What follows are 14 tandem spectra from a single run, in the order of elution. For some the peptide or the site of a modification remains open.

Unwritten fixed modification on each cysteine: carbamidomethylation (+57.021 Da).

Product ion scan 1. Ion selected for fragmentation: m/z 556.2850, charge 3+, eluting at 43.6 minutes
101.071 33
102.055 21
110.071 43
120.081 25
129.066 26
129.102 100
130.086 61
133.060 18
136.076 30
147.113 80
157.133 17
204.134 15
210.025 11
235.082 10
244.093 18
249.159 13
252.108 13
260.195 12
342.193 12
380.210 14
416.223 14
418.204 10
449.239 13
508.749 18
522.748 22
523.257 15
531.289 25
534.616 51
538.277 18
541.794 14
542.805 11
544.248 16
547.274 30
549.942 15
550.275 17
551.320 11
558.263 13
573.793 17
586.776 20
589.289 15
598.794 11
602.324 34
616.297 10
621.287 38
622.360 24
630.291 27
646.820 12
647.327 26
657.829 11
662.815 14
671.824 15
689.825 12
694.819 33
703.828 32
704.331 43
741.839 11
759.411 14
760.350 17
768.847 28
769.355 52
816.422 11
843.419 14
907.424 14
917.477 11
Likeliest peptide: RSSSLAM[Oxidation]TGHAGSFIK as its M+1 isotope - confident, 99%
Peak assignments: 101.071 -> internal-AG-CO, 110.071 -> imm(H), 120.081 -> imm(F), 129.066 -> internal-AG, 129.102 -> y1-H2O, 130.086 -> y1-NH3, 147.113 -> y1, 204.134 -> y3 2+, 260.195 -> y2, 380.210 -> y7 2+, 418.204 -> b4, 522.748 -> b10 2+, 531.289 -> b5, 534.616 -> p-CH4SO 3+, 549.942 -> p-H2O 3+, 550.275 -> p-NH3 3+, 551.320 -> y5, 558.263 -> b11 2+, 586.776 -> b12 2+, 602.324 -> b6, 621.287 -> b13-H2O 2+, 622.360 -> y6, 630.291 -> b13 2+, 694.819 -> b14-H2O 2+, 703.828 -> b14 2+, 704.331 -> b14 2+ iso1, 759.411 -> y7, 816.422 -> y8, 907.424 -> b9, 917.477 -> y9

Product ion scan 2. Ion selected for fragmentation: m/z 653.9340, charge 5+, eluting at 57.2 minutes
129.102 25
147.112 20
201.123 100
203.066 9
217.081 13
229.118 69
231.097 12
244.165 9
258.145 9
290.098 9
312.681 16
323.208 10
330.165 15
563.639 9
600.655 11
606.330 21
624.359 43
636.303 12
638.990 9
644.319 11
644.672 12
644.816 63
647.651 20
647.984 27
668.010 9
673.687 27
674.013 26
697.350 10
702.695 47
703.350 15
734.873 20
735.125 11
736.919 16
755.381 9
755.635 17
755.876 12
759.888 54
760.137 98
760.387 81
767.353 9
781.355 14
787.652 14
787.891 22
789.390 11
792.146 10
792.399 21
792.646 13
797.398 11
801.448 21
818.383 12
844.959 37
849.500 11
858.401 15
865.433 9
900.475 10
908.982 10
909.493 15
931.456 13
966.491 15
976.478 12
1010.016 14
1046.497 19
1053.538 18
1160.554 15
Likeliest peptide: VETMLRNDSLSSDQSESVRPSPPKPHRSK as its M+1 isotope - fairly confident, 90%
Peak assignments: 129.102 -> y1-H2O, 147.112 -> y1, 201.123 -> a2, 229.118 -> b2, 290.098 -> internal-SSD, 312.681 -> y5 2+, 323.208 -> internal-PPK, 330.165 -> b3, 563.639 -> y15 3+, 606.330 -> y16 3+, 624.359 -> y5, 644.672 -> y17 3+, 673.687 -> y18 3+, 702.695 -> y19 3+, 736.919 -> y13 2+, 801.448 -> y14 2+, 844.959 -> y15 2+, 849.500 -> y7, 900.475 -> y16-NH3 2+, 908.982 -> y16 2+, 966.491 -> y17 2+, 1010.016 -> y18 2+, 1046.497 -> b9, 1053.538 -> y19 2+

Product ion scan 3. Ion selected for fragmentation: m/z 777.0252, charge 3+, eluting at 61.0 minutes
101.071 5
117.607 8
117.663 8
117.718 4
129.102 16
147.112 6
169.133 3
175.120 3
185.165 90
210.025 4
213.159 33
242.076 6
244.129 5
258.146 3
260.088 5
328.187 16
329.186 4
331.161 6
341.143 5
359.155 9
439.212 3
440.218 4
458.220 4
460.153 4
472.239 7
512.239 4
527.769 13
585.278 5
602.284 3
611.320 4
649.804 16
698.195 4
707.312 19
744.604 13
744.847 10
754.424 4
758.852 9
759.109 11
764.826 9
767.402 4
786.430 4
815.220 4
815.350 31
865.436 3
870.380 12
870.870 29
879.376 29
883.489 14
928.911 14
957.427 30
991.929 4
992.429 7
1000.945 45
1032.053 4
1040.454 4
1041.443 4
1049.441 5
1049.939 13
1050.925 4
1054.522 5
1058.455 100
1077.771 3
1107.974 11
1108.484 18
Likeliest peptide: IVDSGVQTDDEDATDRSYVSR as its M+1 isotope - confident, 99%
Peak assignments: 101.071 -> imm(Q), 175.120 -> y1, 185.165 -> a2, 213.159 -> b2, 242.076 -> internal-DSG-H2O, 244.129 -> internal-SGV, 260.088 -> internal-DSG, 328.187 -> b3, 359.155 -> internal-VDSG, 472.239 -> b5, 527.769 -> y9 2+, 585.278 -> y10 2+, 611.320 -> y5, 649.804 -> y11 2+, 707.312 -> y12 2+, 764.826 -> y13 2+, 767.402 -> y6, 815.350 -> y14 2+, 870.380 -> y15-H2O 2+, 870.870 -> y15-NH3 2+, 879.376 -> y15 2+, 928.911 -> y16 2+, 957.427 -> y17 2+, 991.929 -> y18-H2O 2+, 992.429 -> y18-NH3 2+, 1000.945 -> y18 2+, 1049.441 -> y19-H2O 2+, 1049.939 -> y19-NH3 2+, 1054.522 -> y9, 1058.455 -> y19 2+, 1107.974 -> y20 2+, 1108.484 -> y20 2+ iso1

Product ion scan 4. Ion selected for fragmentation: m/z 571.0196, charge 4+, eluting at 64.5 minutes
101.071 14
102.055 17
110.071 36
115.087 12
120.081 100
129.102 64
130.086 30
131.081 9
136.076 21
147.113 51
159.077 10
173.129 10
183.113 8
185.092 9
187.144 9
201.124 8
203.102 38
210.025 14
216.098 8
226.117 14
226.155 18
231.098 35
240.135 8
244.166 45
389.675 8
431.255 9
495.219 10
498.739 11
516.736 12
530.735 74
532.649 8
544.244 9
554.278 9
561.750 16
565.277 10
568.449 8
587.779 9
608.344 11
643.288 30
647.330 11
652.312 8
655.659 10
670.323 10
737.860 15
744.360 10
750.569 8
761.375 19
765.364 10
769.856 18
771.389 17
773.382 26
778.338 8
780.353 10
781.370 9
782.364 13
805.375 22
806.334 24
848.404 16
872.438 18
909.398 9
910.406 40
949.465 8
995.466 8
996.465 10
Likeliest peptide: HSQM[Oxidation]REFGAPQFSNSENVAK as its M+1 isotope - fairly confident, 85%; else something else - doubtful, 15%
Peak assignments: 101.071 -> imm(Q), 102.055 -> imm(E), 110.071 -> imm(H), 120.081 -> imm(F), 129.102 -> y1-H2O, 130.086 -> y1-NH3, 147.113 -> y1, 201.124 -> y2-NH3, 226.117 -> internal-GAP, 431.255 -> y4, 495.219 -> b8 2+, 530.735 -> b9 2+, 643.288 -> b11 2+, 647.330 -> y6, 744.360 -> y7-NH3, 761.375 -> y7, 848.404 -> y8, 995.466 -> y9, 996.465 -> b9-CH4SO

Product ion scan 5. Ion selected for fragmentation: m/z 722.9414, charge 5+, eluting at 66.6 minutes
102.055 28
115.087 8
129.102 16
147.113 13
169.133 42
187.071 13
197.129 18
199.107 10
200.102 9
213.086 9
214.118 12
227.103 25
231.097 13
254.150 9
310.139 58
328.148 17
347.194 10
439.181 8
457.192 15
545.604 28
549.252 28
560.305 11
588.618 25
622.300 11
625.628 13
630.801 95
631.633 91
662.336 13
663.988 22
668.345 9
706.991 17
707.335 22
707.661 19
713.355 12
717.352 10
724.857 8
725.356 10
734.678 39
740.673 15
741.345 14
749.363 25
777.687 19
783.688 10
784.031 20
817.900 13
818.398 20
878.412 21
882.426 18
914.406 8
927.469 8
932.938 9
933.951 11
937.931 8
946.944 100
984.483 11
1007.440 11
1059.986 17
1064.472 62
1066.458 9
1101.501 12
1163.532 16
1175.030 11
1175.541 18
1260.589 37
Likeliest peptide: LRERLQGEHSQNGEEEPETEPVGEESISDAEK as its M+2 isotope - confident, 99%
Peak assignments: 102.055 -> imm(E), 129.102 -> y1-H2O, 147.113 -> y1, 169.133 -> internal-PV-CO, 187.071 -> internal-GE, 197.129 -> internal-PV, 199.107 -> internal-EP-CO, 213.086 -> internal-ET-H2O, 227.103 -> internal-EP, 231.097 -> internal-ET, 254.150 -> internal-PVG, 310.139 -> internal-PET-H2O, 328.148 -> internal-PET, 347.194 -> y3, 457.192 -> internal-EPET, 545.604 -> b14 3+, 549.252 -> y5, 560.305 -> b9 2+, 588.618 -> b15 3+, 622.300 -> y12-NH3 2+, 630.801 -> y12 2+, 631.633 -> b16 3+, 662.336 -> y6, 663.988 -> b17 3+, 706.991 -> b18 3+, 724.857 -> b12 2+, 725.356 -> b12 2+ iso1, 740.673 -> b19 3+, 749.363 -> y7, 783.688 -> b20 3+, 817.900 -> b14 2+, 818.398 -> b14 2+ iso1, 878.412 -> y8, 882.426 -> b15 2+, 914.406 -> y17-H2O 2+, 937.931 -> b16-H2O 2+, 946.944 -> b16 2+, 1007.440 -> y9, 1059.986 -> b18 2+, 1064.472 -> y10, 1101.501 -> b19-H2O 2+, 1163.532 -> y11, 1175.030 -> b20 2+, 1175.541 -> b20 2+ iso1, 1260.589 -> y12

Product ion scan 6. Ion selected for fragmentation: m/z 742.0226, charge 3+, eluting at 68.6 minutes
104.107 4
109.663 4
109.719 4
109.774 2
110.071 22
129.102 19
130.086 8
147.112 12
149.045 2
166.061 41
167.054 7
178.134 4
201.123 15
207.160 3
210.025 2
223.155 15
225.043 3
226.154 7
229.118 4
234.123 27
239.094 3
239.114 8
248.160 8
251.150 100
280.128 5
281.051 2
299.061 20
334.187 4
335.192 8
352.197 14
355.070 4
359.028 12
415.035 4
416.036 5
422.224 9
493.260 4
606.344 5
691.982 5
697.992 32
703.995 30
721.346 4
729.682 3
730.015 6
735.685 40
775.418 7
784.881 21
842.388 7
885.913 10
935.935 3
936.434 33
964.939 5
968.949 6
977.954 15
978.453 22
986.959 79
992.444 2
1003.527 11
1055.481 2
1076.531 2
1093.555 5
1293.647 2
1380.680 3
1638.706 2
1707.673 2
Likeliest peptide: IHTTSDGMSSISERDLASSTK as its M+1 isotope - confident, 99%
Peak assignments: 110.071 -> imm(H), 129.102 -> y1-H2O, 130.086 -> y1-NH3, 147.112 -> y1, 201.123 -> internal-SI, 223.155 -> a2, 229.118 -> internal-DL, 239.114 -> internal-HT, 248.160 -> y2, 251.150 -> b2, 334.187 -> b3-H2O, 335.192 -> y3, 352.197 -> b3, 422.224 -> y4, 493.260 -> y5, 606.344 -> y6, 703.995 -> y20 3+, 735.685 -> p-H2O 3+, 784.881 -> y15 2+, 842.388 -> y16 2+, 885.913 -> y17 2+, 935.935 -> b18-H2O 2+, 936.434 -> y18 2+, 977.954 -> y19-H2O 2+, 978.453 -> y19-NH3 2+, 986.959 -> y19 2+, 1055.481 -> y20 2+, 1093.555 -> y10

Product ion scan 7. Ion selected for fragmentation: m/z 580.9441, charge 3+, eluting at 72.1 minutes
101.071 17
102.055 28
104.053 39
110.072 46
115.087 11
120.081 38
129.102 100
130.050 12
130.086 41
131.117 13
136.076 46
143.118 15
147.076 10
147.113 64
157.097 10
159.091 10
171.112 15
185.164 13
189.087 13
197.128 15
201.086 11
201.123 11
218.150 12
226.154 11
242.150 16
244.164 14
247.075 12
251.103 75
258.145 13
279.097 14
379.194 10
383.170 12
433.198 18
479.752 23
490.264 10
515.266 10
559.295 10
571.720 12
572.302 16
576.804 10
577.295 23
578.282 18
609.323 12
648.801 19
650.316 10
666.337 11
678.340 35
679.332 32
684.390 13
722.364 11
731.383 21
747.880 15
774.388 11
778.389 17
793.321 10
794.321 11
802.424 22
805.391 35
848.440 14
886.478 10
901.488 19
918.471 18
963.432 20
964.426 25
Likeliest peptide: MDEN[Deamidated]RFVAVTSSNAAK - fairly confident, 90%
Peak assignments: 102.055 -> imm(E), 104.053 -> imm(M), 120.081 -> imm(F), 129.102 -> y1-H2O, 130.086 -> y1-NH3, 147.113 -> y1, 201.123 -> y2-NH3, 218.150 -> y2, 247.075 -> b2, 490.264 -> y5, 577.295 -> y6, 678.340 -> y7, 747.880 -> y14 2+, 794.321 -> b6, 805.391 -> y15 2+, 848.440 -> y9, 964.426 -> b8

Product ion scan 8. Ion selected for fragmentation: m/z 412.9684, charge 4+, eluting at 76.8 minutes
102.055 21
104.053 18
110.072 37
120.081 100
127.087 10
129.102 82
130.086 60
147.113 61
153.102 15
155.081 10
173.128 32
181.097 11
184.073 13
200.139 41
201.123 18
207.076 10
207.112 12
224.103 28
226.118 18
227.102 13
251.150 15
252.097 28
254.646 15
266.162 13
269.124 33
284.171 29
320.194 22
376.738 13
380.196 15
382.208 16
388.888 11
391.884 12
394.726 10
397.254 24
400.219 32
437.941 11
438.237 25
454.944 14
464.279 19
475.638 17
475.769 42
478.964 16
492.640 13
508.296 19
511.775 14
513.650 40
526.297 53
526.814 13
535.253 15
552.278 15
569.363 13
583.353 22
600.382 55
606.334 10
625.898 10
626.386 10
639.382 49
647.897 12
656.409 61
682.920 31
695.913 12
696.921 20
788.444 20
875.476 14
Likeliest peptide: KSPSPEFSGMPRISK as its M+1 isotope - fairly confident, 90%
Peak assignments: 102.055 -> imm(E), 104.053 -> imm(M), 120.081 -> imm(F), 129.102 -> y1-H2O, 130.086 -> y1-NH3, 147.113 -> y1, 382.208 -> b4-H2O, 394.726 -> y7 2+, 400.219 -> b4, 438.237 -> y8 2+, 511.775 -> y9 2+, 583.353 -> y5-NH3, 600.382 -> y5, 788.444 -> y7, 875.476 -> y8

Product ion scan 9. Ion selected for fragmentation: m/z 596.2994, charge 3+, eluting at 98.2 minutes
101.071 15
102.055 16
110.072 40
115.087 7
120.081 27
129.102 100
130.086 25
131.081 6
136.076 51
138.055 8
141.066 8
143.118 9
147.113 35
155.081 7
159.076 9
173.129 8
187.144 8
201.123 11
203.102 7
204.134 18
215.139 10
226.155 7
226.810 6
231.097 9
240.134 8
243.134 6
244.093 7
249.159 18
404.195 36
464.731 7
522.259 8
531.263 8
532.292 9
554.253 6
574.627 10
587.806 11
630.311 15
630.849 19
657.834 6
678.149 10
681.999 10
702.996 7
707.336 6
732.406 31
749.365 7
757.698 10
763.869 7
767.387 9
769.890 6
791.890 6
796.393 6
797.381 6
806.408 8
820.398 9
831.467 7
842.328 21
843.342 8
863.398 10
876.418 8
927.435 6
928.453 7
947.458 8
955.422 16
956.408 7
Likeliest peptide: AM[Oxidation]DHIEELVSLKPCK as its M+1 isotope - leaning, 80%; else something else - doubtful, 20%
Peak assignments: 102.055 -> imm(E), 110.072 -> imm(H), 129.102 -> y1-H2O, 130.086 -> y1-NH3, 147.113 -> y1, 155.081 -> b2-CH4SO, 404.195 -> y3, 532.292 -> y4, 732.406 -> y6, 820.398 -> b14 2+, 831.467 -> y7, 842.328 -> b7, 955.422 -> b8

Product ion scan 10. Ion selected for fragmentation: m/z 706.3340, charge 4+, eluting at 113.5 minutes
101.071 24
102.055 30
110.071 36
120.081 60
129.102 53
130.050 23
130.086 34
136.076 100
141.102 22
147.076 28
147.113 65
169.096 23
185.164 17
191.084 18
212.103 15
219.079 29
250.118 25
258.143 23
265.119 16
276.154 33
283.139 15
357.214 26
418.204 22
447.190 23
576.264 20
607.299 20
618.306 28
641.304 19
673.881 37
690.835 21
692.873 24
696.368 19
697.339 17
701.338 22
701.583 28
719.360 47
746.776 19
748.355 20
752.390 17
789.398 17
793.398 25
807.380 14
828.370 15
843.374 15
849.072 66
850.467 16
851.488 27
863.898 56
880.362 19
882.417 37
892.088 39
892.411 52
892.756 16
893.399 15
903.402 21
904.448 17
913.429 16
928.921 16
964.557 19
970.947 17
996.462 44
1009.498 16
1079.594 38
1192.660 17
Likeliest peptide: APNYPTEGNHRVEFNVNYTQDLDK as its M+1 isotope - fairly confident, 90%
Peak assignments: 101.071 -> imm(Q), 102.055 -> imm(E), 110.071 -> imm(H), 120.081 -> imm(F), 129.102 -> y1-H2O, 130.086 -> y1-NH3, 136.076 -> imm(Y), 141.102 -> a2, 147.113 -> y1, 169.096 -> b2, 212.103 -> internal-PN, 265.119 -> internal-YT, 283.139 -> b3, 357.214 -> y3-H2O, 576.264 -> b15 3+, 618.306 -> y5, 701.338 -> y6-H2O, 701.583 -> p-H2O 4+, 719.360 -> y6, 863.898 -> b15 2+, 882.417 -> y7, 892.411 -> b23 3+, 913.429 -> b16 2+, 996.462 -> y8

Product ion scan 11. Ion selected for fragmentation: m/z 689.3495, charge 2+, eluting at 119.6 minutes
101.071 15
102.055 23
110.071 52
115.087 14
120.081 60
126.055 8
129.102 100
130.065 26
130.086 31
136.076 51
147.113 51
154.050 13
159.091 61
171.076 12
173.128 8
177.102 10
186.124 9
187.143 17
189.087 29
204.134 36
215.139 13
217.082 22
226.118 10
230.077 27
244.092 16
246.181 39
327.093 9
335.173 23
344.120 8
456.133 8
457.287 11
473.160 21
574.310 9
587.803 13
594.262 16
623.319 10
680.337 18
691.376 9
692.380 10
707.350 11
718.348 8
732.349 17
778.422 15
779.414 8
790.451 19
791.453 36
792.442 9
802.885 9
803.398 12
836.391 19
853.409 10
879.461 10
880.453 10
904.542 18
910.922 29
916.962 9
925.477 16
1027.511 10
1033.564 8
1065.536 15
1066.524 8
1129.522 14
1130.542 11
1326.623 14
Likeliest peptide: DNNEIVDKIMGK as its M+2 isotope - confident, 99%
Peak assignments: 102.055 -> imm(E), 129.102 -> y1-H2O, 130.086 -> y1-NH3, 147.113 -> y1, 186.124 -> y2-H2O, 204.134 -> y2, 230.077 -> b2, 327.093 -> b3-NH3, 335.173 -> y3, 344.120 -> b3, 456.133 -> b4-NH3, 473.160 -> b4, 691.376 -> y6, 692.380 -> y6 iso1, 790.451 -> y7, 791.453 -> y7 iso1

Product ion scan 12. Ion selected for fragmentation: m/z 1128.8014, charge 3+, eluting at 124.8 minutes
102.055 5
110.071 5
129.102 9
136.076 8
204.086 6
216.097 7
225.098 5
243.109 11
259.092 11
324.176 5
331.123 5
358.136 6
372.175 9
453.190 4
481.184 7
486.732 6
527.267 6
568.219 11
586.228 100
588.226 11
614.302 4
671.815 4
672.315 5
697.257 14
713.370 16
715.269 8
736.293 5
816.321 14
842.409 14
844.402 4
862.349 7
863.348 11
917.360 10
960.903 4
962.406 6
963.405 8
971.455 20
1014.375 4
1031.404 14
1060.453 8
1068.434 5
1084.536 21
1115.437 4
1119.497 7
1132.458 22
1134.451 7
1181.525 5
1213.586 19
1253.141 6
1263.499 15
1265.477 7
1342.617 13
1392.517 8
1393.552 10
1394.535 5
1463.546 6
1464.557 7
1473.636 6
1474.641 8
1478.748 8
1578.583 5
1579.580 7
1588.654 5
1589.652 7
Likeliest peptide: AQRGNSVEELEEMDSQDAEMTNTTEPMDHS as its M+3 isotope - confident, 98%
Peak assignments: 102.055 -> imm(E), 110.071 -> imm(H), 216.097 -> internal-SQ, 225.098 -> y2-H2O, 243.109 -> y2, 259.092 -> internal-EE, 331.123 -> internal-DSQ, 358.136 -> y3, 372.175 -> internal-EEL, 481.184 -> internal-PMDH, 527.267 -> b5, 568.219 -> y5-H2O, 586.228 -> y5, 614.302 -> b6, 671.815 -> b12 2+, 672.315 -> b12 2+ iso1, 697.257 -> y6-H2O, 713.370 -> b7, 715.269 -> y6, 816.321 -> y7, 842.409 -> b8, 917.360 -> y8, 971.455 -> b9, 1014.375 -> y9-NH3, 1031.404 -> y9, 1084.536 -> b10, 1115.437 -> y10-NH3, 1132.458 -> y10, 1213.586 -> b11, 1263.499 -> y11, 1342.617 -> b12, 1392.517 -> y12, 1578.583 -> y14, 1579.580 -> y14 iso1

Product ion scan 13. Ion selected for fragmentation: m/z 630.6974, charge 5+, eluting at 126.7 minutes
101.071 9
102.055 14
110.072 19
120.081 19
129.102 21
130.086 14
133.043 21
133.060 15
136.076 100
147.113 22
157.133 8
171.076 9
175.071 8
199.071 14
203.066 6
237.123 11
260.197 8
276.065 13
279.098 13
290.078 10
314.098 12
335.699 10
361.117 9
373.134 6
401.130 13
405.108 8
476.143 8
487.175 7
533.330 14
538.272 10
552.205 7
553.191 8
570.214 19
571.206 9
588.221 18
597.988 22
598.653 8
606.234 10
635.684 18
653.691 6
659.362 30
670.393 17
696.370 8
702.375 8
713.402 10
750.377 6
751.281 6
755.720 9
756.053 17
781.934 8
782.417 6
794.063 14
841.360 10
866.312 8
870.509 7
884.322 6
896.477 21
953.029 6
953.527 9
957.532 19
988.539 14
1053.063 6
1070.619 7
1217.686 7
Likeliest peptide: QSDSSTYDCEAITQHHAFLSSIHSSVLK as its M+1 isotope - confident, 99%
Peak assignments: 101.071 -> a1, 102.055 -> imm(E), 110.072 -> imm(H), 120.081 -> imm(F), 129.102 -> y1-H2O, 130.086 -> y1-NH3, 133.043 -> imm(C(cam)), 136.076 -> imm(Y), 147.113 -> y1, 175.071 -> internal-SS, 199.071 -> b2-NH3, 203.066 -> internal-SD, 260.197 -> y2, 276.065 -> internal-DC, 279.098 -> internal-YD, 290.078 -> internal-CE, 314.098 -> b3-NH3, 335.699 -> y6 2+, 361.117 -> internal-CEA, 401.130 -> b4-NH3, 405.108 -> internal-DCE, 476.143 -> internal-DCEA, 487.175 -> b5-H2O, 533.330 -> y5, 588.221 -> b6-H2O, 597.988 -> y16 3+, 606.234 -> b6, 635.684 -> y17 3+, 659.362 -> y18 3+, 670.393 -> y6, 702.375 -> y19 3+, 713.402 -> y13 2+, 751.281 -> b7-H2O, 755.720 -> y20 3+, 756.053 -> y20 3+ iso1, 781.934 -> y14 2+, 794.063 -> y21 3+, 866.312 -> b8-H2O, 870.509 -> y8, 884.322 -> b8, 896.477 -> y16 2+, 953.029 -> y17 2+, 953.527 -> y17 2+ iso1, 957.532 -> y9, 988.539 -> y18 2+, 1053.063 -> y19 2+, 1070.619 -> y10, 1217.686 -> y11

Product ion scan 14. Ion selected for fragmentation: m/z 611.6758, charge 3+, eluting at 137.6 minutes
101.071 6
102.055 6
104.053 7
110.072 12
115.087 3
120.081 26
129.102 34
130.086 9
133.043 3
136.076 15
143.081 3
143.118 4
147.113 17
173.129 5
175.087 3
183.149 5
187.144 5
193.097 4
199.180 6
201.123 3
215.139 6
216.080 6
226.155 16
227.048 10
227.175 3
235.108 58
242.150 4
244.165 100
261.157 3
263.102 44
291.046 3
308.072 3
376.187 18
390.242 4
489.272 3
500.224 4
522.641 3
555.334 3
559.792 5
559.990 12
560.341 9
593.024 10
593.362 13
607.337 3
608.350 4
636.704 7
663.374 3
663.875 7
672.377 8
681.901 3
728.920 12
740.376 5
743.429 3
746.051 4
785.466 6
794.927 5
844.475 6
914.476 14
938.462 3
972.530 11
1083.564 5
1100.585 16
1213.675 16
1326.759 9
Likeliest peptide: DFLLQQTMLRVKDPK as its M+1 isotope - fairly confident, 90%
Peak assignments: 101.071 -> imm(Q), 104.053 -> imm(M), 120.081 -> imm(F), 129.102 -> y1-H2O, 130.086 -> y1-NH3, 147.113 -> y1, 199.180 -> internal-LL-CO, 226.155 -> y2-H2O, 227.175 -> internal-LL, 235.108 -> a2, 242.150 -> internal-LQ, 244.165 -> y2, 263.102 -> b2, 376.187 -> b3, 489.272 -> b4, 608.350 -> y10 2+, 663.374 -> y11-H2O 2+, 663.875 -> y11-H2O 2+ iso1, 672.377 -> y11 2+, 728.920 -> y12 2+, 785.466 -> y13 2+, 794.927 -> b13 2+

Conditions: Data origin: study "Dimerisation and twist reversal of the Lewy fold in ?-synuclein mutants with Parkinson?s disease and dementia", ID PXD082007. The sample was taken from Homo sapiens. Recorded for this sample: material: brain; extract: sarkosyl-insoluble fraction; clinical group: Parkinson's disease; method: label-free LC-MS/MS, Q Exactive Plus. The protease here was trypsin. The technique used to fragment the peptides was HCD.